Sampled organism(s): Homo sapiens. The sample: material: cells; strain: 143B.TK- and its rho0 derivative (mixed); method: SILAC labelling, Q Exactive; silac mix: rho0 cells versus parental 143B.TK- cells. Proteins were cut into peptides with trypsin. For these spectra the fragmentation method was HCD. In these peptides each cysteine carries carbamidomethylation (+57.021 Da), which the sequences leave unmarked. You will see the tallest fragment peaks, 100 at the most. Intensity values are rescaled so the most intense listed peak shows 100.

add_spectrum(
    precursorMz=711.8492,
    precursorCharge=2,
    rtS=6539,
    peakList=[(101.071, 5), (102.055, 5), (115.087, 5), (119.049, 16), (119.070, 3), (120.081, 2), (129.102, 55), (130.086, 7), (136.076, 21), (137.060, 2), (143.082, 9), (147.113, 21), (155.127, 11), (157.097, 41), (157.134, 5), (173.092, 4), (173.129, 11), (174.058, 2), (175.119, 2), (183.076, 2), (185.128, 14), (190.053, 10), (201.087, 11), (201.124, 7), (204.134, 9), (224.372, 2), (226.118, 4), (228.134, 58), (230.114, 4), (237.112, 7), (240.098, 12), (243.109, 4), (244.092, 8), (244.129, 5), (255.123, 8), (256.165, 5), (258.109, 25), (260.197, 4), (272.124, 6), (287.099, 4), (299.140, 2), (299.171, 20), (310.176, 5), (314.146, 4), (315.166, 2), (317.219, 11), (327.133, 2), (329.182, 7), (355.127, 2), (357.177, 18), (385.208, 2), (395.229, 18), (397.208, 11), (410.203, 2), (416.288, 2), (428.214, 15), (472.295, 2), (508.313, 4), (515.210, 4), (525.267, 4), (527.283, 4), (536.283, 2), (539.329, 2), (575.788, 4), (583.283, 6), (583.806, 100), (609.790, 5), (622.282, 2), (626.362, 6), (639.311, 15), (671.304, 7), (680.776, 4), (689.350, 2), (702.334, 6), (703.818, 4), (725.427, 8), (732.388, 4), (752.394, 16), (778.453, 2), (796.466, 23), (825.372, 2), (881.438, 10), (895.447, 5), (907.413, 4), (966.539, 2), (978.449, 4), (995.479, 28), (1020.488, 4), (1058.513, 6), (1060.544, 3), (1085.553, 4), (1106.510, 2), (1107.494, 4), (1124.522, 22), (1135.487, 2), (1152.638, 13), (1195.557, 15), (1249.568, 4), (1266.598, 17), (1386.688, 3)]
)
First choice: [Carbamyl]-IAAENELNQSYK
Reliability: 99%
Modifications: carbamylation on the N-terminus | Chemical formula: C60H95N17O23 | Precursor mass error: +3.6 ppm | Intensity explained: 51% | Bonds covered: 11 of 11 | From protein: Importin-8 (IPO8, O15397) | Residues: 20-31 | Species: Homo sapiens
Peak identities: immonium Q at 101.07 | immonium E at 102.06 | AA-CO internal at 115.09 | a1 at 129.10 | y1-NH3 at 130.09 | immonium Y at 136.08 | AA internal at 143.08 | y1 at 147.11 | b1 at 157.10 | AE-CO internal at 173.09 | AE-H2O internal at 183.08 | AE internal at 201.09 | b2 at 228.13 | NQ internal at 243.11 | EN internal at 244.09 | AAE internal at 272.12 | b3 at 299.17 | y2 at 310.18 | NEL internal at 357.18 | y3 at 397.21 | b4-H2O at 410.20 | b4 at 428.21 | y4 at 525.27 | y5-NH3 at 622.28 | y5 at 639.31 | b6 at 671.30 | y6 at 752.39 | y7 at 881.44 | y8-NH3 at 978.45 | y8 at 995.48 | y9-H2O at 1106.51 | y9-NH3 at 1107.49 | y9 at 1124.52 | y10 at 1195.56 | y11-NH3 at 1249.57 | y11 at 1266.60